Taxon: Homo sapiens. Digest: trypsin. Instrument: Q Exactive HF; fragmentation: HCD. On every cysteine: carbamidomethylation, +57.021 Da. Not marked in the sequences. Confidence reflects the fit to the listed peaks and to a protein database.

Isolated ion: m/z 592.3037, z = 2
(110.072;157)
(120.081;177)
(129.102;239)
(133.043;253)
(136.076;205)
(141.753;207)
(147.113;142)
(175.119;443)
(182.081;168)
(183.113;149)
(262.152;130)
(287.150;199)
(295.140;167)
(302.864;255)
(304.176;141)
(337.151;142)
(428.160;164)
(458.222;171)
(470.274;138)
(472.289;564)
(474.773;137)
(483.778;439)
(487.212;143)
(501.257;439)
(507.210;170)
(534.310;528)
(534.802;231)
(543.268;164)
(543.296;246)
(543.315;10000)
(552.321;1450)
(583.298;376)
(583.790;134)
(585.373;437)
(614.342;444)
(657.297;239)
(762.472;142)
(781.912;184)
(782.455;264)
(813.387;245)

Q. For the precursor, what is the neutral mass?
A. The expression (m/z − 1.00728) × 2 evaluates to 1182.593 Da.

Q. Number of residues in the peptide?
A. Peptide length = 9 residues.

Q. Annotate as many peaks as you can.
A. y1 at 175.119 | y2 at 262.152 | y4 at 472.289 | y5 at 585.373 | b2 at 304.176 | y7-H3PO4 at 782.455 | b2-NH3 at 287.150 | b4-H3PO4 at 501.257 | b5-H3PO4 at 614.342 | precursor-H3PO4 2+ at 543.315 | precursor-H2O 2+ at 583.298 | precursor-NH3 2+ at 583.790 | imm. F at 120.081

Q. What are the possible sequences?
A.
1. FRQS(+79.97)LPLSR, probability 0.99

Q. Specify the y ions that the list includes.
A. y1, y2, y4 and y5.

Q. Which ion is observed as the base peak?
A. For m/z 543.315, the assignment is precursor-H3PO4 2+: the whole peptide after loss of phosphoric acid.

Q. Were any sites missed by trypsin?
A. 1, C-terminal to R2.

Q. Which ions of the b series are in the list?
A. b2.